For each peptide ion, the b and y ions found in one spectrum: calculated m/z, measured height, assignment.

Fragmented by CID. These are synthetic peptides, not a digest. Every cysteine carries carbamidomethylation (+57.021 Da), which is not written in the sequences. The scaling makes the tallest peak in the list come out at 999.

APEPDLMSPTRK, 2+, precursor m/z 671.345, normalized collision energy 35
298.14 301 b3
303.21 31 y2
360.20 146 y6 2+
395.19 11 b4
404.26 26 y3
474.25 23 y8 2+
501.31 237 y4
510.22 237 b5
522.78 613 y9 2+
587.30 195 y10 2+
588.35 464 y5
598.29 215 b11 2+
623.30 90 b6
635.83 555 y11 2+
719.39 247 y6
754.34 120 b7
832.47 403 y7
841.38 51 b8
938.43 24 b9
947.50 91 y8
1039.48 25 b10
1044.55 999 y9
1173.59 153 y10
1195.58 69 b11
1270.65 12 y11

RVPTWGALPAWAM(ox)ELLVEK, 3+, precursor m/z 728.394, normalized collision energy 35
256.18 5 b2
276.16 58 y2
320.68 3 b5 2+
349.19 15 b6 2+
375.22 141 y3
384.71 70 b7 2+
439.24 10 y7 2+
441.25 230 b8 2+
454.28 7 b4
474.76 11 y8 2+
488.31 242 y4
489.78 98 b9 2+
525.30 46 b10 2+
567.80 83 y9 2+
601.39 44 y5
603.32 5 y10 2+
618.34 157 b11 2+
640.36 23 b5
651.84 999 y11 2+
653.86 91 b12 2+
697.38 49 b6
708.38 64 y12 2+
743.90 1 y13 2+
768.42 229 b7
772.41 5 y14 2+
791.90 45 b14 2+
848.44 470 b15 2+
865.45 8 y15 2+
877.47 100 y7
881.50 461 b8
904.98 374 b16 2+
948.51 116 y8
954.51 435 b17 2+
964.50 12 y17 2+
978.55 4 b9
1019.03 360 b18 2+
1049.59 48 b10
1134.59 77 y9
1205.62 16 y10
1235.67 8 b11
1302.68 235 y11
1306.71 6 b12
1415.76 2 y12
1453.74 1 b13
1486.80 1 y13
1695.87 1 b15

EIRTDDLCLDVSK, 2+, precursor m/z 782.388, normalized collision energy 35
234.14 57 y2
243.13 2 b2
333.21 149 y3
361.18 11 y6 2+
399.24 30 b3
422.21 5 b7 2+
448.24 90 y4
475.24 4 y8 2+
500.28 16 b4
502.23 30 b8 2+
558.77 15 b9 2+
561.32 53 y5
583.27 13 y10 2+
615.31 175 b5
616.28 83 b10 2+
661.32 48 y11 2+
665.82 38 b11 2+
709.34 53 b12 2+
717.87 999 y12 2+
721.35 78 y6
730.34 439 b6
834.44 360 y7
843.42 104 b7
949.47 193 y8
1003.45 104 b8
1064.49 11 y9
1116.54 129 b9
1165.54 51 y10
1231.56 480 b10
1321.64 6 y11
1330.63 291 b11
1417.66 110 b12
1434.73 8 y12

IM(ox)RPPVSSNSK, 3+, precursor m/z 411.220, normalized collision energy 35
147.11 15 y1
174.60 1 y3 2+
209.12 9 b3 2+
218.11 4 y4 2+
234.14 11 y2
257.64 30 b4 2+
261.13 75 b2
261.63 75 y5 2+
306.17 159 b5 2+
311.16 5 y6 2+
348.19 18 y3
355.70 319 b6 2+
359.69 24 y7 2+
408.22 1 y8 2+
417.23 23 b3
435.22 74 y4
442.74 12 b8 2+
486.27 787 y9 2+
499.76 38 b9 2+
514.28 22 b4
522.25 689 y5
543.27 61 b10 2+
559.78 999 y10 2+
621.32 56 y6
710.40 22 b6
718.37 27 y7
797.43 8 b7
815.43 15 y8
884.47 4 b8
998.51 1 b9

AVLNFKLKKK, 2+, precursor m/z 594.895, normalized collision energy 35
171.11 32 b2
275.21 164 y2
284.20 54 b3
322.74 3 y5 2+
337.21 5 b6 2+
396.28 21 y6 2+
398.24 73 b4
403.30 119 y3
453.30 174 y7 2+
509.84 999 y8 2+
516.39 223 y4
521.84 912 b9 2+
545.31 170 b5
559.38 161 y9 2+
644.48 200 y5
673.40 91 b6
786.49 394 b7
791.55 305 y6
905.59 312 y7
914.58 479 b8
1018.68 256 y8
1042.68 450 b9
1117.75 1 y9

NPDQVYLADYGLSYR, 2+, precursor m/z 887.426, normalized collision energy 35
327.13 11 b3
338.18 31 y2
425.21 129 y3
437.21 11 y7 2+
455.19 72 b4
529.27 1 y9 2+
538.30 74 y4
554.26 209 b5
595.32 210 y5
610.80 4 y10 2+
660.34 2 y11 2+
717.32 162 b6
724.36 34 y12 2+
758.38 301 y6
781.88 14 y13 2+
830.40 416 b7
873.41 392 y7
901.44 139 b8
944.45 703 y8
1016.47 129 b9
1057.53 502 y9
1179.53 103 b10
1220.59 999 y10
1236.55 44 b11
1319.66 283 y11
1349.64 115 b12
1436.67 30 b13
1447.72 214 y12
1562.75 35 y13
1599.73 12 b14
1659.80 1 y14

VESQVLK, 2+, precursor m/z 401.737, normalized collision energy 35
147.11 40 y1
229.12 420 b2
244.17 1 y4 2+
260.20 34 y2
287.68 1 y5 2+
316.15 11 b3
352.20 3 y6 2+
359.27 16 y3
444.21 7 b4
487.32 19 y4
543.28 21 b5
574.36 999 y5
656.36 47 b6
703.40 166 y6

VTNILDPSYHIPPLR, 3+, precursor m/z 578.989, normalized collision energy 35
175.12 2 y1
193.13 1 y3 2+
201.12 42 b2
241.66 2 y4 2+
288.20 1 y2
298.20 6 y5 2+
315.17 57 b3
366.73 7 y6 2+
385.26 4 y3
428.25 146 b4
448.26 4 y7 2+
482.31 74 y4
491.78 10 y8 2+
540.30 297 y9 2+
541.33 389 b5
570.79 42 b10 2+
595.39 11 y5
597.82 266 y10 2+
654.36 999 y11 2+
656.36 87 b6
724.38 1 b13 2+
732.45 9 y6
753.41 6 b7
780.92 2 b14 2+
818.45 66 y14 2+
840.45 2 b8
895.51 3 y7
982.55 1 y8
1003.51 2 b9
1079.60 8 y9
1140.57 1 b10
1194.63 1 y10
1253.65 1 b11
1307.71 1 y11

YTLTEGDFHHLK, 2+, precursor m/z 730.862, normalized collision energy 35
260.20 70 y2
265.12 77 b2
378.20 16 b3
397.26 217 y3
427.22 38 y7 2+
479.25 75 b4
491.74 37 y8 2+
534.31 165 y4
542.26 281 y9 2+
598.81 999 y10 2+
601.27 91 b10 2+
608.29 66 b5
649.33 300 y11 2+
657.81 266 b11 2+
665.31 15 b6
681.38 445 y5
780.34 115 b7
796.41 147 y6
853.43 989 y7
927.41 29 b8
982.47 596 y8
1064.47 254 b9
1083.52 670 y9
1196.61 242 y10
1201.53 216 b10
1297.65 28 y11
1314.61 171 b11

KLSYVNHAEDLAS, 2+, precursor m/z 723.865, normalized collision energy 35
242.19 6 b2
290.17 4 y3
329.22 3 b3
353.20 1 b6 2+
405.20 4 y4
421.73 7 b7 2+
428.69 1 y8 2+
457.25 8 b8 2+
478.23 1 y9 2+
492.28 9 b4
521.77 15 b9 2+
534.24 5 y5
559.76 2 y10 2+
579.28 137 b10 2+
591.35 33 b5
603.28 3 y11 2+
605.28 11 y6
635.82 371 b11 2+
659.82 12 y12 2+
671.34 999 b12 2+
705.39 45 b6
742.34 17 y7
842.45 37 b7
856.38 31 y8
913.49 27 b8
955.45 13 y9
1042.53 30 b9
1118.51 7 y10
1157.56 33 b10
1205.54 25 y11
1270.64 8 b11
1318.63 19 y12

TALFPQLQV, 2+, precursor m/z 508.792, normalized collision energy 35
173.09 17 b2
246.14 63 y2
286.18 107 b3
359.23 70 y3
433.24 890 b4
530.30 14 b5
584.34 999 y5
658.36 71 b6
731.41 72 y6
771.44 196 b7
844.49 32 y7
899.50 230 b8
915.53 2 y8

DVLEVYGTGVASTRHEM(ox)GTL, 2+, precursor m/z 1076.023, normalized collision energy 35
328.19 58 b3
437.21 40 y4
457.23 309 b4
556.30 277 b5
559.77 34 y10 2+
566.25 53 y5
609.30 5 y11 2+
688.34 57 y13 2+
703.31 252 y6
716.85 136 y14 2+
719.36 187 b6
776.38 99 b7
793.40 56 b15 2+
798.38 343 y15 2+
847.91 525 y16 2+
857.92 601 b16 2+
859.41 470 y7
877.43 152 b8
912.43 287 y17 2+
931.44 626 b17 2+
934.45 128 b9
960.46 639 y8
968.98 497 y18 2+
1010.48 793 b19 2+
1018.51 714 y19 2+
1033.52 189 b10
1047.49 741 y9
1104.56 117 b11
1118.53 947 y10
1191.59 40 b12
1217.59 235 y11
1274.62 641 y12
1292.64 23 b13
1375.66 280 y13
1432.68 999 y14
1448.74 333 b14
1585.80 212 b15
1595.75 563 y15
1694.82 113 y16
1714.84 130 b16
1823.86 39 y17
1936.94 5 y18

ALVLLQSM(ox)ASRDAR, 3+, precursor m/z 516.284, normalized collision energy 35
175.12 41 y1
181.10 8 y3 2+
185.13 126 b2
246.16 135 y2
259.15 12 y4 2+
284.20 166 b3
302.66 27 y5 2+
338.18 16 y6 2+
361.18 27 y3
397.28 152 b4
411.70 91 y7 2+
455.21 612 y8 2+
519.24 3 y9 2+
575.79 546 y10 2+
593.83 16 b11 2+
604.32 16 y5
632.33 763 y11 2+
638.42 94 b6
651.35 121 b12 2+
675.35 35 y6
681.86 999 y12 2+
686.87 36 b13 2+
725.46 64 b7
738.40 25 y13 2+
822.39 3 y7
872.49 20 b8
909.42 1 y8
943.53 9 b9
1030.56 2 b10